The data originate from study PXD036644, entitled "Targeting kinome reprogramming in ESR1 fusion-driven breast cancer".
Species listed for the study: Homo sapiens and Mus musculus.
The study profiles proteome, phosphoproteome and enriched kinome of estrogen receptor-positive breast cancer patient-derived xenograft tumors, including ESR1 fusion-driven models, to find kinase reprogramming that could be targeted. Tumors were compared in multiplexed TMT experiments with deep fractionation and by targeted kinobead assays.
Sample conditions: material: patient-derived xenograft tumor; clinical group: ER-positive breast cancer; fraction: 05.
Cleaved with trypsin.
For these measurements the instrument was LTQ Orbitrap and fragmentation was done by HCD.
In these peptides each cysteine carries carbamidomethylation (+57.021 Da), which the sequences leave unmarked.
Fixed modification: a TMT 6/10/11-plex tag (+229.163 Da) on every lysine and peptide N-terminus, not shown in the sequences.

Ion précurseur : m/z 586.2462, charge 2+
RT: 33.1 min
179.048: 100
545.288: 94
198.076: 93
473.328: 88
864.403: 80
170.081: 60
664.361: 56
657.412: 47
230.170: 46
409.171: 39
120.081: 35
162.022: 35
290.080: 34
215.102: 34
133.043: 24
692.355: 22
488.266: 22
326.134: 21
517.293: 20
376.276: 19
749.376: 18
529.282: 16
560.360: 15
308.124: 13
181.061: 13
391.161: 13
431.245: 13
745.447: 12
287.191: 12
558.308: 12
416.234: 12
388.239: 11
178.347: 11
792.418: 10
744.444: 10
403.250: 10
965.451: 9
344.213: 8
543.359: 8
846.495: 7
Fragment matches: 179.048 is y1 +C, 287.191 is b1 +G, 344.213 is b2 +G, 431.245 is b3 +S, 488.266 is b4 +G, 545.288 is b5 +G, 692.355 is b6 +F, 749.376 is b7 +G, 864.403 is b8 +D, 290.080 is y2-H2O, 403.250 is a3, 517.293 is a5, 664.361 is a6, 120.081 is imm F, 133.043 is imm C(cam), 230.170 is whole tag
Sequence: GGSGGFGDEC
Confidence: high, 99%
Mods: only the fixed ones
Precursor mass error: -3.1 ppm
Bond coverage: 9 of 9
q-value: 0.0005
Order not fixed by the main ion series: none